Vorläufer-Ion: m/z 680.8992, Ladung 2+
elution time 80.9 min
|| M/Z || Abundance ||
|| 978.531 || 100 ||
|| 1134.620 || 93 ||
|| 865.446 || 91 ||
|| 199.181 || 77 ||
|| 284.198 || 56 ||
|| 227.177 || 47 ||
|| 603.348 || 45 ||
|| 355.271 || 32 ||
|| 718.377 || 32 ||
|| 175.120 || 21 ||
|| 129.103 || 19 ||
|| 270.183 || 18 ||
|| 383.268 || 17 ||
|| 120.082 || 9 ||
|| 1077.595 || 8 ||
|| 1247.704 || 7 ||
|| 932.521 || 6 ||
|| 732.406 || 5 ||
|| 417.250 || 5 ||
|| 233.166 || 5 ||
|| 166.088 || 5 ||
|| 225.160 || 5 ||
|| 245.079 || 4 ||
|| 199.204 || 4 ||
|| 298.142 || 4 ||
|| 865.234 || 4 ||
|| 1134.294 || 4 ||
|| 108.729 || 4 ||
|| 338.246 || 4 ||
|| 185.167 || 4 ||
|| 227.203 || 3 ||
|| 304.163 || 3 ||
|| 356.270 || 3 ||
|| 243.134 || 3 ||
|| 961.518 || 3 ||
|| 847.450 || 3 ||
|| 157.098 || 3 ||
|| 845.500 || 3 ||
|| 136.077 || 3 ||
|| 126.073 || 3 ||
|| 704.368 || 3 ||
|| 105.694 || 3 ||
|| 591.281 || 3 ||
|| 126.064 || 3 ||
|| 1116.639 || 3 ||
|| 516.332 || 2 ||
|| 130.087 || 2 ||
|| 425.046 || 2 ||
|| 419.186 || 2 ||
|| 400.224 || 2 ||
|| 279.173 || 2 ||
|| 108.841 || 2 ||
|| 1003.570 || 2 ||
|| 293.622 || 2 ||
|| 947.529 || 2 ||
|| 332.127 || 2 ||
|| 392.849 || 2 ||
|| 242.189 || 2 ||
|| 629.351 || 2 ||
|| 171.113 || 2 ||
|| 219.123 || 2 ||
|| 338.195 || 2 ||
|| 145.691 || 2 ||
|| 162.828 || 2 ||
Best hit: LLGVIFDSVIER
Probability correct: 0.99
Modified residues: none
Theoretical neutral mass: 1359.7762 Da
Precursor error: +5.6 ppm
Explained intensity: 84%
Backbone bonds with an ion: 10 of 11
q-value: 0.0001
Source protein: Protoporphyrinogen oxidase (HEM14, P40012)
Residues: 395-406
Species: Saccharomyces cerevisiae
Order not fixed by the main ion series: S8-V9
Fragment annotation:
- 120.082: imm F
- 129.103: internal GV-28
- 157.098: internal GV
- 171.113: internal LG
- 175.120: y1
- 199.181: a2
- 227.177: b2
- 243.134: internal IE
- 270.183: internal LGV
- 284.198: b3
- 304.163: y2
- 355.271: a4
- 383.268: b4
- 400.224: y3-17
- 417.250: y3
- 603.348: y5
- 718.377: y6
- 865.446: y7
- 978.531: y8
- 1077.595: y9
- 1134.620: y10
- 1247.704: y11

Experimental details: The biological source of the sample is Saccharomyces cerevisiae. Experimental condition: material: mitochondria; genotype: fmp40 deletion; method: Orbitrap Exploris 480, DDA positive mode. The protease here was trypsin. Fragmentation used: HCD.